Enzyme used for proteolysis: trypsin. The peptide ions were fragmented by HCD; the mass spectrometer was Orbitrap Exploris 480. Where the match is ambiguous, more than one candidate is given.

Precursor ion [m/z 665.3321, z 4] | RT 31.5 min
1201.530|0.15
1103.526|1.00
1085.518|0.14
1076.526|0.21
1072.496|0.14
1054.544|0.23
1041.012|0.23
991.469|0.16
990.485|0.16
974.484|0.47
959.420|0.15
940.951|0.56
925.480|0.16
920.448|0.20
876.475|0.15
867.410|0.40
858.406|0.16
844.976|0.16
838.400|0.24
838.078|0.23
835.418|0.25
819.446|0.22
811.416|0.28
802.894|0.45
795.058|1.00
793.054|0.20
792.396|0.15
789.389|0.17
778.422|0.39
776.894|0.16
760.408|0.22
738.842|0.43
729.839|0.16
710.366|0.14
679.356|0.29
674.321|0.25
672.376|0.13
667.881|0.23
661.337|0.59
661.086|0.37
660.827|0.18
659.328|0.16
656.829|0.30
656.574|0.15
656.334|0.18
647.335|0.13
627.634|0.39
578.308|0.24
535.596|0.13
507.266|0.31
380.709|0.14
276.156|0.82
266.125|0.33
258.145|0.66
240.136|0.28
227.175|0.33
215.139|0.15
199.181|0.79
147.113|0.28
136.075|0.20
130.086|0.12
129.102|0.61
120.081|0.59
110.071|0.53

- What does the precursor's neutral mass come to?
  2657.299 Da, obtained as 4 × (m/z − 1.00728).

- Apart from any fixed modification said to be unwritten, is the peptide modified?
  The answer is no.

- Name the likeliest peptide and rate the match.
  HQQIATVFEKELENSEDRLDEK, probability 0.99

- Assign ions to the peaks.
  y1 147.11
y2 276.16
y8 991.47
y11²⁺ 674.32
y12²⁺ 738.84
y13²⁺ 802.89
y13³⁺ 535.60
y14²⁺ 867.41
y15²⁺ 940.95
y15³⁺ 627.63
y16²⁺ 990.49
y17²⁺ 1041.01
y18²⁺ 1076.53
b2 266.13
b4 507.27
b5 578.31
b6 679.36
b7 778.42
b8 925.48
b9 1054.54
b11²⁺ 656.33
b20³⁺ 795.06
b21³⁺ 838.08
y1-H2O 129.10
y1-NH3 130.09
y2-H2O 258.15
y12-H2O²⁺ 729.84
y14-H2O²⁺ 858.41
b6-H2O 661.34
b7-H2O 760.41
b7-H2O²⁺ 380.71
b11-H2O²⁺ 647.34
p-H2O⁴⁺ 660.83
p-NH3⁴⁺ 661.09
imm(H) 110.07
imm(F) 120.08

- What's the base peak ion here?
  m/z 795.058 is labelled b20³⁺, which refers to the first 20 residues (HQQIATVFEKELENSEDRLD), charge 3+.

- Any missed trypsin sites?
  Total missed: 2 (after K10 and R18).

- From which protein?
  histidine kinase (Celly_2692, F0RAE6, Cellulophaga lytica), residues 394 to 415.

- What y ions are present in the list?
  y1, y2, y8, y11, y12, y13, y14, y15, y16, y17 and y18.